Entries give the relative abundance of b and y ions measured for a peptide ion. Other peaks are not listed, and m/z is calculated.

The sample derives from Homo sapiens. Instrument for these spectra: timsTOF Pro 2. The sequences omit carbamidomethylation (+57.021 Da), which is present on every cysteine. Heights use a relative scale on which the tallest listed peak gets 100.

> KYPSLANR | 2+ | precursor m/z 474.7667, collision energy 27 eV
292.166	18	b2
360.199	15	y3
473.283	19	y4
476.250	41	b4
560.315	18	y5
589.334	9	b5
657.368	100	y6
820.431	27	y7

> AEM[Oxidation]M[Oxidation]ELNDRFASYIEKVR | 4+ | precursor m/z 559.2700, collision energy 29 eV
274.187	43	y2
322.708	36	y5²⁺
348.122	44	b3
402.282	35	y3
447.756	100	y7²⁺
483.274	61	y8²⁺
495.158	15	b4
531.325	92	y4
624.200	48	b5
644.409	50	y5
670.784	44	b11²⁺
692.373	36	y11²⁺
714.300	59	b12²⁺
737.284	24	b6
749.394	92	y12²⁺
805.936	37	y13²⁺
807.472	50	y6
870.457	29	y14²⁺
894.504	27	y7
943.975	48	y15²⁺
965.541	17	y8
1112.610	15	y9

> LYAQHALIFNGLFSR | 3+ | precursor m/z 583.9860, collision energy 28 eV
307.158	65	b5²⁺
409.219	100	y3
522.303	40	y4
579.325	48	y5
586.317	20	b10²⁺
684.346	51	b6
693.368	57	y6
737.402	34	y13²⁺
797.430	37	b7
818.933	57	y14²⁺
840.436	55	y7
910.515	84	b8
953.520	8	y8
1066.604	27	y9
1171.626	16	b10

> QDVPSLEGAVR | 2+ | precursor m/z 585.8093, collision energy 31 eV
244.093	19	b2
343.161	17	b3
402.246	11	y4
531.289	12	y5
640.330	4	b6
644.373	17	y6
731.405	17	y7
769.373	9	b7
826.394	6	b8
828.457	100	y8
897.431	1	b9
927.526	11	y9
1042.553	9	y10

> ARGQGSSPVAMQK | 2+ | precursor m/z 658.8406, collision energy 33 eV
406.212	21	y3
557.279	9	b6
644.311	85	b7
840.432	100	b9
904.456	35	y9
911.469	43	b10
1042.510	21	b11
1089.536	18	y11
1170.568	48	b12

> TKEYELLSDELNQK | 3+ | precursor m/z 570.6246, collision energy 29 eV
389.214	64	y3
473.746	42	y8²⁺
502.298	78	y4
631.341	32	y5
651.298	25	b5
746.368	59	y6
764.383	100	b6
833.400	93	y7
877.467	27	b7
946.484	41	y8

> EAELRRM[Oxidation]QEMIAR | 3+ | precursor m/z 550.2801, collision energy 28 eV
310.165	100	y5²⁺
443.214	44	b4
451.729	44	b7²⁺
619.323	69	y5
747.382	26	y6
902.451	26	b7
1030.510	31	b8

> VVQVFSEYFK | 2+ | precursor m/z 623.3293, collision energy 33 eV
199.144	18	b2
294.181	10	y2
327.203	27	b3
426.271	9	b4
457.245	19	y3
586.287	13	y4
660.372	4	b6
673.319	32	y5
820.388	64	y6
919.456	100	y7
1047.515	46	y8
1146.583	7	y9

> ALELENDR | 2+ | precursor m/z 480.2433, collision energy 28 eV
290.146	10	y2
314.171	13	b3
404.189	15	y3
427.255	7	b4
533.231	57	y4
556.298	5	b5
646.315	64	y5
775.358	100	y6
888.442	10	y7

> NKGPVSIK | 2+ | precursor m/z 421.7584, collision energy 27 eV
243.145	6	b2
260.197	7	y2
300.167	3	b3
347.229	8	y3
446.297	5	y4
496.288	6	b5
543.350	21	y5
583.320	8	b6
600.372	100	y6
696.404	9	b7
728.466	13	y7

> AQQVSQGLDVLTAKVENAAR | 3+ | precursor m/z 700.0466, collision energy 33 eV
200.103	22	b2
328.162	37	b3
427.230	33	b4
431.236	19	y4
480.267	19	y9²⁺
514.262	30	b5
560.279	15	y5
586.343	20	y11²⁺
642.321	8	b6
643.857	8	y12²⁺
659.347	30	y6
699.342	12	b7
700.399	18	y13²⁺
720.396	13	b14²⁺
728.910	35	y14²⁺
787.442	15	y7
792.939	38	y15²⁺
812.426	3	b8
836.455	100	y16²⁺
858.479	14	y8
885.989	44	y17²⁺
891.473	12	b17²⁺
927.453	14	b9
950.018	71	y18²⁺
959.527	19	y9
1026.521	7	b10
1072.611	19	y10
1171.679	13	y11
1286.706	7	y12